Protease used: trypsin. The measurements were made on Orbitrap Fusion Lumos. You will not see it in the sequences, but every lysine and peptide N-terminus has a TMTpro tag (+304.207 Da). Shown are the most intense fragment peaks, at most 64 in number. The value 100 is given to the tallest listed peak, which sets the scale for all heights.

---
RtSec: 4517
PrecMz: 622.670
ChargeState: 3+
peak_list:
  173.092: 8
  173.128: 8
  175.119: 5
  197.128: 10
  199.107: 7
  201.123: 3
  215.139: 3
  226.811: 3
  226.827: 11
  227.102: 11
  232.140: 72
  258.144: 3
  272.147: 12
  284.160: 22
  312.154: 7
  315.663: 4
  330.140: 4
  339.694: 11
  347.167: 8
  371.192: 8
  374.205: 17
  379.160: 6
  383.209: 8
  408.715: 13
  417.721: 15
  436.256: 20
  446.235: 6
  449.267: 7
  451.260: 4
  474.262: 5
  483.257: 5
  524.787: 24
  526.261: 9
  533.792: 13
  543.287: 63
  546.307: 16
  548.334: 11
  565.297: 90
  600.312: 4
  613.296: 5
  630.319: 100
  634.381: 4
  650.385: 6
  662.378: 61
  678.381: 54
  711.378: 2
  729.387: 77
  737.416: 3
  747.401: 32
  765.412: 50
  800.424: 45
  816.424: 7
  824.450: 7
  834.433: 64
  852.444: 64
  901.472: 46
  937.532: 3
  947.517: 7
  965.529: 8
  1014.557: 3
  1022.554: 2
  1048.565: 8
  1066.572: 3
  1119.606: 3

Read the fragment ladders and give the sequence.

For precursor m/z 622.670 and charge 3+: neutral mass 1864.988 Da.

Series: y; read from: C-terminus; start: water plus a proton (19.018):
y1 175.119: +156.101 = R
y2 232.140: +57.021 = G
y3 347.167: +115.027 = D
y4 446.235: +99.068 = V
y5 543.287: +97.052 = P
y6 630.319: +87.032 = S
y7 729.387: +99.068 = V
y8 800.424: +71.037 = A
y9 901.472: +101.048 = T
y10 1014.557: +113.085 = L/I
Remaining mass between the last y ion and MH+: 851.44 = a gap of unknown composition

b series, reading in from the N-terminus, initial value a proton (1.007):
b1 436.256: +435.249 = M with the terminal +304.21
b2 565.297: +129.041 = E
b3 678.381: +113.084 = L/I
b4 765.412: +87.031 = S
b5 852.444: +87.032 = S
b6 965.529: +113.085 = L/I
b7 1066.572: +101.043 = T

Matched peptide: MELSSLTAVSPVDGR. Calculated mass: 1864.989 Da. These steps cannot tell L from I.

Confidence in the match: 99%
Marked peaks: 175.119 y1 | 232.140 y2 | 347.167 y3 | 446.235 y4 | 543.287 y5 | 272.147 y5^2+ | 630.319 y6 | 315.663 y6^2+ | 729.387 y7 | 800.424 y8 | 901.472 y9 | 1014.557 y10 | 436.256 b1 | 565.297 b2 | 678.381 b3 | 765.412 b4 | 852.444 b5 | 965.529 b6 | 1066.572 b7 | 330.140 y3-NH3 | 526.261 y5-NH3 | 613.296 y6-NH3 | 711.378 y7-H2O | 747.401 b4-H2O | 834.433 b5-H2O | 947.517 b6-H2O | 1048.565 b7-H2O | 1119.606 b8-H2O | 650.385 a3 | 737.416 a4 | 824.450 a5 | 937.532 a6 | 173.092 int TA | 173.128 int LS-CO | 197.128 int PV | 201.123 int LS | 215.139 int LT | 258.144 int AVS | 284.160 int VSP | 312.154 int PVD